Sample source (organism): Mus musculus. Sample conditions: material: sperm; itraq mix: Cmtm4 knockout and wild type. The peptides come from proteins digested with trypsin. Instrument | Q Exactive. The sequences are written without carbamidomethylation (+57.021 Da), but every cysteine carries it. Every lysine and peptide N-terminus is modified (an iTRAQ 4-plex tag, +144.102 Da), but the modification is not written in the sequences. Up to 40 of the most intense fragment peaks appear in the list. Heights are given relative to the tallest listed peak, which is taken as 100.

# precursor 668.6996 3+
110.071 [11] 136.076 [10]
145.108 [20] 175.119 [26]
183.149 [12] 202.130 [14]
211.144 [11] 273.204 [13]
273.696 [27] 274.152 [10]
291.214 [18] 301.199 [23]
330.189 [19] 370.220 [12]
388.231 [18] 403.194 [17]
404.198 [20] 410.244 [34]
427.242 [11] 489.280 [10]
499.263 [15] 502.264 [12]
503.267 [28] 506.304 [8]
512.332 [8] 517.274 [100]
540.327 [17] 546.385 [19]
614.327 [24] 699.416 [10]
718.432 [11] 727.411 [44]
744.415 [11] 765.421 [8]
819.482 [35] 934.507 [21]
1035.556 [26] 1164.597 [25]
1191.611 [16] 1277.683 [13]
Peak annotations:
mz,ion
175.119,y1
546.385,y3
273.696,y3++
718.432,y5
819.482,y6
410.244,y6++
934.507,y7
1035.556,y8
1164.597,y9
1277.683,y10
744.415,y12++
202.130,b1
301.199,b2
388.231,b3
517.274,b4
614.327,b5
727.411,b6
370.220,b3-H2O
499.263,b4-H2O
273.204,a2
489.280,a4
699.416,a6
183.149,internal PL-CO
211.144,internal PL
145.108,intact tag
Possible identities:
1. GVSEPLLETDTGDKVR 0.99
Mods: only the fixed ones; Elemental formula: C80[13C]6H146N22[15N]2O30; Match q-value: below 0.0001; Protein match: Lysosomal alpha-mannosidase (Man2b1, O09159); Protein positions: 825-840; Taxon: Mus musculus; Precursor neutral mass: 2003.077 Da; Order not shown by the fragments: G12-D13, K14-V15